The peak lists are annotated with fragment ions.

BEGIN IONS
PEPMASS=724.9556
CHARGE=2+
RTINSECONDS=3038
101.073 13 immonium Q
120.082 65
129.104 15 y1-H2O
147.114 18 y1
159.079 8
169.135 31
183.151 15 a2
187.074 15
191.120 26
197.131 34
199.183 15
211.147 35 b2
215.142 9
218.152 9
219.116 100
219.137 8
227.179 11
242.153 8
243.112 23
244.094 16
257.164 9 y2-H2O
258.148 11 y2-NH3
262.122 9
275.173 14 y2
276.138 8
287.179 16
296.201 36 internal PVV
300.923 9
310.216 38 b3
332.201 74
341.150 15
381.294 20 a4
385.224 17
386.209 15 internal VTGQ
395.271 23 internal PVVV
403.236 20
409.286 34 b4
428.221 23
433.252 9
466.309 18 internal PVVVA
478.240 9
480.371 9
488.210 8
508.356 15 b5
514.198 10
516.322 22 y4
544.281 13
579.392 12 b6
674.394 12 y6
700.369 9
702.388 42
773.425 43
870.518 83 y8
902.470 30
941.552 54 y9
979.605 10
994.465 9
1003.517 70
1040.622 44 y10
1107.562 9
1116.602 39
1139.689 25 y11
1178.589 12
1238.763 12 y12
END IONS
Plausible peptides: {"LPVVVAPVTGQLQK": 0.50, "LPVVVAPVTGLQQK": 0.50}
Two adjacent residues could be the other way round.
Likely co-fragmented peptide: GGQVLM(+15.99)FGVGGPDAK, charge 2, m/z 724.87; its peaks: y2 218.152, b3 243.112, y6 544.281, y8 700.369, y11 1107.562

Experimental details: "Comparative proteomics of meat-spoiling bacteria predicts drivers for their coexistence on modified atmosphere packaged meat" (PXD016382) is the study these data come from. Recorded for this sample: material: bacterial cells; medium: meat simulation medium; time: exponential growth phase. The peptides result from digestion with trypsin. Instrument: Q Exactive HF-X; fragmentation: HCD.